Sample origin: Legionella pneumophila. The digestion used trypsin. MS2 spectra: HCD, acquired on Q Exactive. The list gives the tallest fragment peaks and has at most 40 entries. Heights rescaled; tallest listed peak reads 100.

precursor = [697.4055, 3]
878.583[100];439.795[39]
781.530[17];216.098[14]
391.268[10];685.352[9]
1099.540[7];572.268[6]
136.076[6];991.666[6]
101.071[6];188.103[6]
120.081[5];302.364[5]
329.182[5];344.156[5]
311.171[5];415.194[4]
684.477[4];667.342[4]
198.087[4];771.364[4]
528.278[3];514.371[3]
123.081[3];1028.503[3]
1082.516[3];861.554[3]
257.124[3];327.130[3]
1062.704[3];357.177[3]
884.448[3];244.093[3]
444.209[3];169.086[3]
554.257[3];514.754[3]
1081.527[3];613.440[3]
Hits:
1) NTIDQISQQAIPPAVILLR (99%)
Chemical formula: C93H160N26O28 | Precursor mass error: +2.5 ppm | Explained intensity: 88% | Bonds covered: 12 of 18 | Precursor neutral mass: 2089.195 Da | Stretches of unproven order: N1-T2, S7-Q9, I16-R19
Fragment annotation: 101.071: immonium Q, 188.103: a(2), 198.087: b(2)-H2O, 216.098: b(2), 244.093: int DQ, 257.124: int QQ, 311.171: b(3)-H2O, 329.182: b(3), 344.156: int SQQ, 357.177: int IDQ, 391.268: y(7) 2+, 415.194: int SQQA, 439.795: y(8) 2+, 444.209: b(4), 514.371: y(4), 554.257: b(5)-H2O, 572.268: b(5), 613.440: y(5), 667.342: b(6)-H2O, 684.477: y(6), 685.352: b(6), 781.530: y(7), 861.554: y(8)-NH3, 878.583: y(8), 991.666: y(9), 1028.503: b(9), 1062.704: y(10), 1081.527: b(10)-H2O, 1082.516: b(10)-NH3, 1099.540: b(10)